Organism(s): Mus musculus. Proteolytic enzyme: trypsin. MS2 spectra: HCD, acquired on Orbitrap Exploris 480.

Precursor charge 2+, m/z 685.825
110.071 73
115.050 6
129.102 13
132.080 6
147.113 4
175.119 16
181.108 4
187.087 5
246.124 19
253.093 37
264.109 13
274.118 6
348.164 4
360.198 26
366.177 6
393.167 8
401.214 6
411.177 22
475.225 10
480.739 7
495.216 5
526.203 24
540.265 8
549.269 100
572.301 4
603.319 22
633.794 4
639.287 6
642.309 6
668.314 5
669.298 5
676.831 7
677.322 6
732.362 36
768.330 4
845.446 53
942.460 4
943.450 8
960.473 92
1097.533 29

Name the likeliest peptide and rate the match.
SWHDIEKDNAR
Chance of being right: 99%

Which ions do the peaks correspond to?
175.119 [y1], 360.198 [y3], 475.225 [y4], 603.319 [y5], 732.362 [y6], 845.446 [y7], 960.473 [y8], 480.739 [y8++], 1097.533 [y9], 549.269 [y9++], 642.309 [y10++], 274.118 [b2], 411.177 [b3], 526.203 [b4], 639.287 [b5], 768.330 [b6], 942.460 [y8-H2O], 943.450 [y8-NH3], 540.265 [y9-H2O++], 633.794 [y10-NH3++], 393.167 [b3-H2O], 246.124 [a2], 253.093 [HD internal], 366.177 [HDI internal], 495.216 [HDIE internal], 110.071 [immonium H]